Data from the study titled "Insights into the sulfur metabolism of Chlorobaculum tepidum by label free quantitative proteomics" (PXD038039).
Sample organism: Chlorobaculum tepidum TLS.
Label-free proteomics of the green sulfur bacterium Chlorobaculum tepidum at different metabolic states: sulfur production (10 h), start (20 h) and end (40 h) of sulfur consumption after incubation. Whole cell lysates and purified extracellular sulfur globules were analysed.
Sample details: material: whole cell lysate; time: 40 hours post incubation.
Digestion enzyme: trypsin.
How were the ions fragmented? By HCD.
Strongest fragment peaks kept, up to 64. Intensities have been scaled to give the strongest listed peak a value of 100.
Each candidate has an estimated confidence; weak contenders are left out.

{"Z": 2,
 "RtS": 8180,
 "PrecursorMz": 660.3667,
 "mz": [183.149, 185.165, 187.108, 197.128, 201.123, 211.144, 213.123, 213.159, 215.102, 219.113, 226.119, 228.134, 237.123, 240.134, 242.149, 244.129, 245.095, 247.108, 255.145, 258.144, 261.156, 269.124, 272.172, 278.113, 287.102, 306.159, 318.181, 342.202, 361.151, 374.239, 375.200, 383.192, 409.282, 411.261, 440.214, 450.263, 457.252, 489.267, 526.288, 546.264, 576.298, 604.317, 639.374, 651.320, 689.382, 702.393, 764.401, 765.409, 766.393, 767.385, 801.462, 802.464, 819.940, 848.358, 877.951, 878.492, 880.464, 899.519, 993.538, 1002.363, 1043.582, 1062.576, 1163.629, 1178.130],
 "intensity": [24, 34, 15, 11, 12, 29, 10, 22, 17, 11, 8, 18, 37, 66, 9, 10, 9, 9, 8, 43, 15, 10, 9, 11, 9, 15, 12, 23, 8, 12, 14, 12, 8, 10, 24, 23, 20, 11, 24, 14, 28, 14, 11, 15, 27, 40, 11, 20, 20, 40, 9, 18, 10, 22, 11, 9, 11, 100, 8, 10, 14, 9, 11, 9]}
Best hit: GVTYPLISDINK
Confidence in the match: very strong
Modifications: none
Chemical formula: C60H98N14O19
Calculated monoisotopic mass: 1318.7133 Da
Mass error: +4.2 ppm
Explained intensity: 36%
Protein match: Thioredoxin peroxidase (CT1492, Q8KCD0)
Position in protein: 97-108
Observed mass: 1318.719 Da
Residues the ladder does not order: G1-V2, N11-K12
Matched peaks: 240.134 b3-H2O+, 244.129 y2-NH3+, 258.144 b3+, 261.156 y2+, 374.239 y3+, 411.261 internal PLIS, 450.263 y8++, 489.267 y4+, 526.288 internal PLISD, 576.298 y5+, 639.374 internal PLISDI, 689.382 y6+, 802.464 y7+, 899.519 y8+, 1062.576 y9+, 1163.629 y10+